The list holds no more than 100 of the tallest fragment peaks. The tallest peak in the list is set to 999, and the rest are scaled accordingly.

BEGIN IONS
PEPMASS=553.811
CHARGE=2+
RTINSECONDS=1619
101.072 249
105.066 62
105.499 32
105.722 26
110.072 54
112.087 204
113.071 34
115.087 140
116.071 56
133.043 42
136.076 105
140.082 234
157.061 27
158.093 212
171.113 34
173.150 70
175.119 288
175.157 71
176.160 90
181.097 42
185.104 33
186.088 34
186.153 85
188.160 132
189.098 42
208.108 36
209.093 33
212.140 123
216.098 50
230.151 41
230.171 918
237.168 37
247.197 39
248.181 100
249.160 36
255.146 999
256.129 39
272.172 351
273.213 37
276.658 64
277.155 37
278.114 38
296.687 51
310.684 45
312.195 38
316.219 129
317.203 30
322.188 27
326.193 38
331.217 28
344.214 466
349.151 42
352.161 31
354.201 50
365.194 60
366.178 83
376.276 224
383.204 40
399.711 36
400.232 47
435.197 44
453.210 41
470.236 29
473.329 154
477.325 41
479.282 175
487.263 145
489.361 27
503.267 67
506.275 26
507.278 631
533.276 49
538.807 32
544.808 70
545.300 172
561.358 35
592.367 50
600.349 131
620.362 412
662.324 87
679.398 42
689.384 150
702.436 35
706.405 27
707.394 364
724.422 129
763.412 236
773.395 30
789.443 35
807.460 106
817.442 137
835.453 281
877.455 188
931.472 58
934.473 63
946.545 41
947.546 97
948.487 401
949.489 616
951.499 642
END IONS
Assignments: {"y1 +R": 175.119, "y2 +P": 272.172, "y3 +Q": 400.232, "y4 +S": 487.263, "y5 +I": 600.349, "y6 +Y": 763.412, "b1 +[TMT6plex]-N": 344.214, "b2 +Y": 507.278, "b3 +I": 620.362, "b4 +S": 707.394, "b5 +Q": 835.453, "y1-NH3": 158.093, "y2-NH3": 255.146, "y3-NH3": 383.204, "y4-NH3": 470.236, "b4-H2O": 689.384, "b5-H2O": 817.442, "a1": 316.219, "a2": 479.282, "a3": 592.367, "a4": 679.398, "a5": 807.460, "p-H2O²⁺": 544.808, "p-NH3²⁺": 545.300, "internal SQ": 216.098, "internal YI-CO": 249.160, "internal YI": 277.155, "imm Q": 101.072, "imm R-NH3": 112.087, "imm Y": 136.076, "tag ion": 230.171}
Likeliest peptide: [TMT6plex]-NYISQPR
Assignment confidence: confident, 99%
Also possible: -
Modified residues: a TMT 6/10/11-plex tag on the N-terminus
Monoisotopic mass: 1105.6083 Da
Bonds covered: 6 of 6
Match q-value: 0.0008
Organism: Oreochromis niloticus
Observed mass: 1105.607 Da
Residues the ladder does not order: none

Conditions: The specimen is from Oreochromis niloticus niloticus. Conditions of this sample: fraction: 5. Cleaved with trypsin. Fragmentation by HCD; spectra measured on Q Exactive.